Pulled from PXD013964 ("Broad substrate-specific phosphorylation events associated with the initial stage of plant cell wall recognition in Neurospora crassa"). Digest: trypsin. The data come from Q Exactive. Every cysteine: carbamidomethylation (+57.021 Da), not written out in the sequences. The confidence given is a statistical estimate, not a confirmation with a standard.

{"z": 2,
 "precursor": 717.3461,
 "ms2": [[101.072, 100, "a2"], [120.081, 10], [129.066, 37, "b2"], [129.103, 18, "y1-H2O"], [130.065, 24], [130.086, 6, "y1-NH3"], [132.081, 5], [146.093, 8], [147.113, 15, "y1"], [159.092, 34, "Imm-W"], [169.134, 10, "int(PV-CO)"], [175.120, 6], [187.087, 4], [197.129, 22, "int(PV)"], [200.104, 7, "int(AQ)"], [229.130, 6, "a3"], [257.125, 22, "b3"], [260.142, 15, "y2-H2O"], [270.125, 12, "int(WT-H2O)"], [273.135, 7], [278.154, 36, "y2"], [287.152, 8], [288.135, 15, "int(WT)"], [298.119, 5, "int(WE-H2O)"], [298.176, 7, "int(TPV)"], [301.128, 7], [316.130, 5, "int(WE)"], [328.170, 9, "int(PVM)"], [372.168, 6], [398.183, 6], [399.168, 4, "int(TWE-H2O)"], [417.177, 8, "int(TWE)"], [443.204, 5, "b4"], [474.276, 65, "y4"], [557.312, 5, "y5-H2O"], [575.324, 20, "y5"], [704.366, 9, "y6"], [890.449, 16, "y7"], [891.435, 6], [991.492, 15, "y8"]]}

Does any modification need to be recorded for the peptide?
No, there is none to report.

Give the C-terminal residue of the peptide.
Lysine (K)

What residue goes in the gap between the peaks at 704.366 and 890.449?
The observed gap, 186.083, agrees with the residue mass of tryptophan (W), 186.079.

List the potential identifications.
GAQWTWETPVMK [0.99]

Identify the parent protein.
Mitochondrial import inner membrane translocase subunit TIM44 (tim44, Q1K930), residues 217 to 228.

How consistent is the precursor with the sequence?
The calculated value is m/z 717.3477, and the resulting error is -2.3 ppm.

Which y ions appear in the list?
y1, y2, y4, y5, y6, y7 and y8.

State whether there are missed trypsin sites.
Missed sites: 0.